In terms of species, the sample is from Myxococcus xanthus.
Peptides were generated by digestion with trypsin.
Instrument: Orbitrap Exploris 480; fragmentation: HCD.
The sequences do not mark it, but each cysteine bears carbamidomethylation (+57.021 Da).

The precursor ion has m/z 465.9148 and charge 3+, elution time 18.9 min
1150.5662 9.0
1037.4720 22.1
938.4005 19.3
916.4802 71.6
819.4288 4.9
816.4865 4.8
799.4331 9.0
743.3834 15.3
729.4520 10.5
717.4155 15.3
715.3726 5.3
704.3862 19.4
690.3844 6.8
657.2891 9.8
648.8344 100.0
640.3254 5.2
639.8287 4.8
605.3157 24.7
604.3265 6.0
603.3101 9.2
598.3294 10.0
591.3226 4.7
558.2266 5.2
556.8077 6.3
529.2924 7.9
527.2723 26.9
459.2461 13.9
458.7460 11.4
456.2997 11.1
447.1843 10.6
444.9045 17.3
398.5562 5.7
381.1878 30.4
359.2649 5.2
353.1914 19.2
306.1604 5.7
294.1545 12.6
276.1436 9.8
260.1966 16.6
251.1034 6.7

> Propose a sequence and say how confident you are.
VSGVHPEAMEVLK
Confidence in the match: 99%

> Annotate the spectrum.
260.1966 y2, 294.1545 internal-GVH, 359.2649 y3, 381.1878 internal-SGVH, 458.7460 y8(2+), 527.2723 y9(2+), 558.2266 internal-PEAME, 605.3157 y11(2+), 639.8287 y12-H2O(2+), 640.3254 y12-NH3(2+), 648.8344 y12(2+), 657.2891 internal-PEAMEV, 690.3844 y6, 819.4288 y7, 916.4802 y8, 1037.4720 b10

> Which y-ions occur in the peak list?
y2, y3, y6, y7, y8, y9, y11 and y12.

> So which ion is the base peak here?
The ion y12(2+) gives the peak at m/z 648.8344; it corresponds to the last 12 residues (SGVHPEAMEVLK), charge 2+.